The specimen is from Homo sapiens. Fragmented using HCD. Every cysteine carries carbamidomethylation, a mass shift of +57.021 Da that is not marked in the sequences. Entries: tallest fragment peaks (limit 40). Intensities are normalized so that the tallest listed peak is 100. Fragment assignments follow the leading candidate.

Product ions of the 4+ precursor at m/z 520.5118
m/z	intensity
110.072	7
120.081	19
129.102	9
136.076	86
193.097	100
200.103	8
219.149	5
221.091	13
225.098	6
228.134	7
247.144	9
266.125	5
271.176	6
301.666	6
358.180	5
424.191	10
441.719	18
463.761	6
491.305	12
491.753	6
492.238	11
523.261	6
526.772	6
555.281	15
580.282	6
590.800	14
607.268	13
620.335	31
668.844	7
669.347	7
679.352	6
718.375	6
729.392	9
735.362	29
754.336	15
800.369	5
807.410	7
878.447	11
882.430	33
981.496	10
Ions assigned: 620.34: y5; 735.36: y6 +D; 882.43: y7 +F; 441.72: y7^2; 981.50: y8 +V; 526.77: y9^2 +A; 555.28: y10^2 +G; 590.80: y11^2 +A; 668.84: y13^2 +GV; 718.38: y14^2 +V; 221.09: b2 +GY; 800.37: b8; 129.10: y1-H2O; 301.67: y5-H2O^2; 193.10: a2; 200.10: internal AGA; 219.15: internal VF-CO; 225.10: internal SH; 228.13: internal QV; 247.14: internal VF; 266.13: internal HQ; 424.19: internal ASHQ; 110.07: immonium H; 120.08: immonium F; 136.08: immonium Y; 669.35: y13^2 iso1
Call: GYASHQVGVAGAVFDESTRK
Conf.: very high
Lower-ranked matches: -
Mods: none | Calculated mass: 2078.0181 Da | Error: -0.0 ppm | Explained intensity: 80% | Cleavages seen: 11 of 19 | Neutral mass: 2078.018 Da | Order not fixed by the main ion series: G1-Y2, A3-Q6, E16-K20